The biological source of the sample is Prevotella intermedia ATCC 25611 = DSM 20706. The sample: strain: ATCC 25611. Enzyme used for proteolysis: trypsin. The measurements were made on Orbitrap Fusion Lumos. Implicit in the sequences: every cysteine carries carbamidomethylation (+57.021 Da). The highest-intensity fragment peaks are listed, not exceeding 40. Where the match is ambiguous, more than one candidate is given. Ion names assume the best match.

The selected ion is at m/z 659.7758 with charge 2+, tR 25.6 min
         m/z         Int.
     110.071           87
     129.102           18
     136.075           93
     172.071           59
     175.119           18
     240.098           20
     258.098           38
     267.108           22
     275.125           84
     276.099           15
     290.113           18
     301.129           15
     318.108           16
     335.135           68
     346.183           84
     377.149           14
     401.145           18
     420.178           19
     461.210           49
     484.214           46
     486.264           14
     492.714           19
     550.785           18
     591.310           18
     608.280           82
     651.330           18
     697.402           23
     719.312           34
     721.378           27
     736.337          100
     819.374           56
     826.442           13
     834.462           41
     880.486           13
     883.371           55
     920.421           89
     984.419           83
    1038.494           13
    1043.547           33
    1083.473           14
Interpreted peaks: {"136.075": "Imm-Y", "172.071": "b2", "175.119": "y1", "276.099": "M(+15.99)Q internal", "318.108": "b3-NH3", "335.135": "b3", "346.183": "y3", "377.149": "TM(+15.99)Q internal", "461.210": "y4", "492.714": "y8 2+", "608.280": "y5", "719.312": "y6-NH3", "736.337": "y6", "819.374": "y7-CH4SO", "883.371": "y7", "920.421": "y8-CH4SO", "984.419": "y8"}
Likeliest peptide: NGYTM(+15.99)QFDGNR
Estimated probability: 99%
Mods: oxidation on M5 | Formula: C54H79N17O20S | Monoisotopic mass: 1317.5408 Da | Mass error: -2.8 ppm | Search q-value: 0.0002 | Residues the ladder does not order: N1-G2, G9-N10